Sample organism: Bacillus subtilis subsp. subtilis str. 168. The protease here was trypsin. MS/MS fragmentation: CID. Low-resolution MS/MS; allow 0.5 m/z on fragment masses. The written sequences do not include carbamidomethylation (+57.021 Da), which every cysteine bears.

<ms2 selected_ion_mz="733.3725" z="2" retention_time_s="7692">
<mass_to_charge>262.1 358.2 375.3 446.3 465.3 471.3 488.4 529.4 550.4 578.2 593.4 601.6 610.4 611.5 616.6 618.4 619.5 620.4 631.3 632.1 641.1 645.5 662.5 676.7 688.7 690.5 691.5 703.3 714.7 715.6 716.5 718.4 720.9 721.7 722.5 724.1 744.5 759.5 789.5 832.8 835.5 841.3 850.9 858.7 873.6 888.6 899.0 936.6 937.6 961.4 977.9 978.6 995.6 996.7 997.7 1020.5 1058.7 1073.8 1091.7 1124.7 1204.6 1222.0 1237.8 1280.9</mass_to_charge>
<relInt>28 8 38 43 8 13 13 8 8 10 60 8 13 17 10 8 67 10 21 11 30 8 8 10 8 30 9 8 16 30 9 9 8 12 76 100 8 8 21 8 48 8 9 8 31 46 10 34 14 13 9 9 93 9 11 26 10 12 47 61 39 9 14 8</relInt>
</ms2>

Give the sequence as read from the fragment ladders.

Neutral precursor mass: 1464.730 Da, from m/z 733.3725 at charge 2+.

y series, reading in from the C-terminus, initial value water plus a proton (19.018):
y2 262.1: +243.1 = maybe D + K/Q, or E + N, or G + W, or R + S; order not shown
y3 375.3: +113.2 = L/I
y4 446.3: +71.0 = A
y5 593.4: +147.1 = F
y6 722.5: +129.1 = E
y7 835.5: +113.0 = L/I
y8 995.6: +160.1 = C(+57.02)
y9 1124.7: +129.1 = E
y10 1237.8: +113.1 = L/I
MH+ exceeds the last y ion by 227.9, corresponding to maybe D + L/I, or E + V, or M + P, or N + N; order not shown

b-ion ladder, read starting at the N-terminus, from a single proton (1.007):
b ion 471.3: +470.3 = an open gap
b ion 631.3: +160.0 = C(+57.02)
b ion 744.5: +113.2 = L/I
b ion 873.6: +129.1 = E
b ion 1020.5: +146.9 = F
b ion 1091.7: +71.2 = A
b ion 1204.6: +112.9 = L/I
Between the last b ion and the whole peptide (MH+ - H2O): 243.1 = maybe D + K/Q, or E + N, or G + W, or R + S; order not shown

What the steps support is <227.9>LECLEFAL<243.1>; they leave the rest open. L is written for L/I.

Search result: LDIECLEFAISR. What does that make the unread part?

The gap of 227.9 is LD, calculated 228.111.
The gap of 243.1 is SR, calculated 243.133.
Peptide mass: 1464.728 Da (calculated).

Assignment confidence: very high
Matched peaks: y2 +SR 262.1 | y3 +I 375.3 | y4 +A 446.3 | y5 +F 593.4 | y6 +E 722.5 | y7 +L 835.5 | y8 +C 995.6 | y9 +E 1124.7 | y10 +I 1237.8 | y10^2 619.5 | b4 471.3 | b5 +C 631.3 | b6 +L 744.5 | b7 +E 873.6 | b8 +F 1020.5 | b9 +A 1091.7 | b10 +I 1204.6 | y3-NH3 358.2 | precursor-H2O^2 724.1 | y8 iso1 996.7